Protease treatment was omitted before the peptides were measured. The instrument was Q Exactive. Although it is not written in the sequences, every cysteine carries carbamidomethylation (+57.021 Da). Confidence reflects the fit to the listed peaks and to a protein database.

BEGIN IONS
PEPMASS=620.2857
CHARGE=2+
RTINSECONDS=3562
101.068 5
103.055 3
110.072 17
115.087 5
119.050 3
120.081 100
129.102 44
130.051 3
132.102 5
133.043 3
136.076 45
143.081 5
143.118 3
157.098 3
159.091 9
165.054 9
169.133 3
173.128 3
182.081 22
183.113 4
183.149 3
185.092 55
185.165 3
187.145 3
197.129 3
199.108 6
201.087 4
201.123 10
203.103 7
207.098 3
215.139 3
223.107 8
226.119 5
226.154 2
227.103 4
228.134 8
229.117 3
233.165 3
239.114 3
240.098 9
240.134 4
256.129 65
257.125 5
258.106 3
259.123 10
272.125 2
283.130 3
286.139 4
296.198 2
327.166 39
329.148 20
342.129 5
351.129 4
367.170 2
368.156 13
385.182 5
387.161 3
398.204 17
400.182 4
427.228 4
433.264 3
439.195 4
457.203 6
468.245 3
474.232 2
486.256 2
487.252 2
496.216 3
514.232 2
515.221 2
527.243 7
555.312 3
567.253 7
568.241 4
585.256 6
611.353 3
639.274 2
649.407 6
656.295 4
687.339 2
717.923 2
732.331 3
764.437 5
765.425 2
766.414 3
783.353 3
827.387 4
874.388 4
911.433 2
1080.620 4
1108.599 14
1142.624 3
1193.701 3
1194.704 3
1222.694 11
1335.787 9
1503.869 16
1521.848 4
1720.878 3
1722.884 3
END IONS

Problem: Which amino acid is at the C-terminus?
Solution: Residue: tyrosine (Y).

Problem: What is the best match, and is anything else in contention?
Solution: {"(ac)-AAAAAEQQQFY": 0.99}

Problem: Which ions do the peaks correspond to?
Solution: 115.087: int(AA-CO); 120.081: immonium F; 136.076: immonium Y; 143.081: int(AA); 157.098: a2; 182.081: y1; 185.092: b2; 201.087: int(AE); 228.134: a3; 240.098: int(EQ-H2O); 256.129: b3; 257.125: int(QQ); 258.106: int(EQ); 272.125: int(AAE); 327.166: b4; 329.148: y2; 385.182: int(QQQ); 398.204: b5; 400.182: int(AAEQ); 439.195: y3-H2O; 457.203: y3; 527.243: b6; 567.253: y4-H2O; 568.241: y4-NH3; 585.256: y4; 783.353: b8; 911.433: b9